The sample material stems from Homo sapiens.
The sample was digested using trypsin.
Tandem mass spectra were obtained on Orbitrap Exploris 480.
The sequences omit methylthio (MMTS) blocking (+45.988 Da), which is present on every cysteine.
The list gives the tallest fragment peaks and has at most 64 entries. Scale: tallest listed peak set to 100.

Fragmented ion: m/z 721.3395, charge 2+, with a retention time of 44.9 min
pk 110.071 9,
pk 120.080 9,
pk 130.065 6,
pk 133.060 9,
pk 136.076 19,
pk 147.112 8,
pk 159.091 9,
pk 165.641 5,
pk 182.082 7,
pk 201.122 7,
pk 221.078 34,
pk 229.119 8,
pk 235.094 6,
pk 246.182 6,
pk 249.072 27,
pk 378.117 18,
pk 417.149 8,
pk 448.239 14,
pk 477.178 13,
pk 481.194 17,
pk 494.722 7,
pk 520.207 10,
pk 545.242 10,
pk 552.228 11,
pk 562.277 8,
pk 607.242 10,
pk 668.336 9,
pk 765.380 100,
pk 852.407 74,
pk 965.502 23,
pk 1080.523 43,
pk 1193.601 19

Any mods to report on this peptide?
None.

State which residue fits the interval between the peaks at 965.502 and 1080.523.
The observed gap, 115.021, agrees with the residue mass of aspartate (D), 115.027.

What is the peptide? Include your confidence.
VCLDLSPGYSDVK, probability 99%

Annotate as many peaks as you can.
136.076  Imm-Y
147.112  y_1
201.122  internal-LS
221.078  a_2
229.119  internal-LD
246.182  y_2
249.072  b_2
378.117  internal-CLD
448.239  y_4
477.178  b_4
668.336  y_6
765.380  y_7
852.407  y_8
965.502  y_9
1080.523  y_10
1193.601  y_11